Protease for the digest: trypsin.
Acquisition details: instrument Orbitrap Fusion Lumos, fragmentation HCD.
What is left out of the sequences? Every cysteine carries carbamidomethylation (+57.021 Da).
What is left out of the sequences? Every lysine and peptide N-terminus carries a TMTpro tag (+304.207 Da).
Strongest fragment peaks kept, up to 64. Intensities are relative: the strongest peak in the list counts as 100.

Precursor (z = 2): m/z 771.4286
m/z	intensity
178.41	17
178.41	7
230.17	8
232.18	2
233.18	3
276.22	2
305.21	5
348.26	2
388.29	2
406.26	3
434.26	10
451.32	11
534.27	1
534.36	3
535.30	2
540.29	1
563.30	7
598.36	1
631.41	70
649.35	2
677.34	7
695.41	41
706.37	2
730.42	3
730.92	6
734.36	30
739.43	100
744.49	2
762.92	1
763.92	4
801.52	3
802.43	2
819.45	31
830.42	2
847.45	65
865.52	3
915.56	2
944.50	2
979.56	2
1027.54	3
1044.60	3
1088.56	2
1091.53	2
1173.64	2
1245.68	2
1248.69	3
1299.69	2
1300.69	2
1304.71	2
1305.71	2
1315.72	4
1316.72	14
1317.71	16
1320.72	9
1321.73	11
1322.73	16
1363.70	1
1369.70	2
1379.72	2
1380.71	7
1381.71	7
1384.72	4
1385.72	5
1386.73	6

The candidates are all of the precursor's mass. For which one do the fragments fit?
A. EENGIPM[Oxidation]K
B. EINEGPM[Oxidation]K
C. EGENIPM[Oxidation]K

A, which is EENGIPM[Oxidation]K.

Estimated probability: 0.99
Explained peaks:
whole tag	305.21
a1	406.26
b1	434.26
y1	451.32
y2-CH4SO	534.36
a2	535.30
b2	563.30
y2	598.36
y3-CH4SO	631.41
a3	649.35
b3	677.34
y3	695.41
a4	706.37
b4	734.36
precursor-CH4SO²⁺	739.43
y4-CH4SO	744.49
precursor-NH3²⁺	762.92
y5-CH4SO	801.52
a5	819.45
b5-NH3	830.42
b5	847.45
y5	865.52
y6-CH4SO	915.56
b6	944.50
y6	979.56
b7-CH4SO	1027.54
y7-CH4SO	1044.60
b7	1091.53